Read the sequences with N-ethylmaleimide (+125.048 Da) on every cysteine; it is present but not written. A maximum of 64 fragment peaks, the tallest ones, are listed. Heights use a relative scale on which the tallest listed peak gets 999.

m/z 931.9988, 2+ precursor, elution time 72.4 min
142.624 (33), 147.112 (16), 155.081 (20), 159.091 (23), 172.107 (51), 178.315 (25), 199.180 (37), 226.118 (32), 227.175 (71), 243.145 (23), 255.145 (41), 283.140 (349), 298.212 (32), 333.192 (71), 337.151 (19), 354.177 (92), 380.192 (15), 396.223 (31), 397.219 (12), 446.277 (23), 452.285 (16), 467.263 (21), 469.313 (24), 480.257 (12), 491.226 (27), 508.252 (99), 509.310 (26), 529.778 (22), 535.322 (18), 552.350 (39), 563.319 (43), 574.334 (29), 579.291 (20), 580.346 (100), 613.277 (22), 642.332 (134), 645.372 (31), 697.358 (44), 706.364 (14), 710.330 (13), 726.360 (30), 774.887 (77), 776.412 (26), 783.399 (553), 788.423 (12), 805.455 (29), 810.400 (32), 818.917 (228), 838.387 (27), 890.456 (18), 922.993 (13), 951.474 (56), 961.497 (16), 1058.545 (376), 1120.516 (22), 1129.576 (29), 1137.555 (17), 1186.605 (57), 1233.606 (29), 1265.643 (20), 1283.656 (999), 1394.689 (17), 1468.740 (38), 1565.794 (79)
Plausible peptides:
  LLAPGQPGAPANMAGAIWK (0.99)
PTMs: none
Elemental formula: C85H135N23O22S
Calculated mass: 1861.9873 Da
Mass error: -2.3 ppm
Share of listed intensity explained: 86%
Cleavages seen: 16 of 18
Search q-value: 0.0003
Measured neutral mass: 1861.983 Da
Order taken from the database: G15-A16
Peak identities: 1283.656 (y13); 783.399 (y16^2); 1058.545 (y10); 283.140 (int. PGQ); 818.917 (y17^2); 642.332 (y13^2); 580.346 (b6); 508.252 (int. PGQPGA); 354.177 (int. APGQ); 1565.794 (y16); 774.887 (y16-NH3^2); 227.175 (b2); 333.192 (y2); 1186.605 (y12); 563.319 (b6-NH3); 552.350 (a6); 1468.740 (y15); 199.180 (a2); 298.212 (b3); 226.118 (int. QP); 810.400 (y17-NH3^2); 645.372 (y6); 726.360 (y15-NH3^2); 1129.576 (y11); 574.334 (y5); 805.455 (b9); 776.412 (y7); 446.277 (y3); 159.091 (imm. W); 529.778 (y10^2); 155.081 (int. PG); 890.456 (y8); 1394.689 (y14-NH3); 147.112 (y1); 961.497 (y9); 452.285 (b5); 380.192 (int. PGQP); 706.364 (y14^2); 922.993 (precursor-H2O^2); 788.423 (b9-NH3)

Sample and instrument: The study's record names Yarrowia lipolytica and Rhodotorula toruloides. Experimental condition: strain: IFO0880; material: cells; method: label-free data-dependent acquisition, Orbitrap Fusion Lumos. enzyme=trypsin. MS/MS fragmentation: HCD.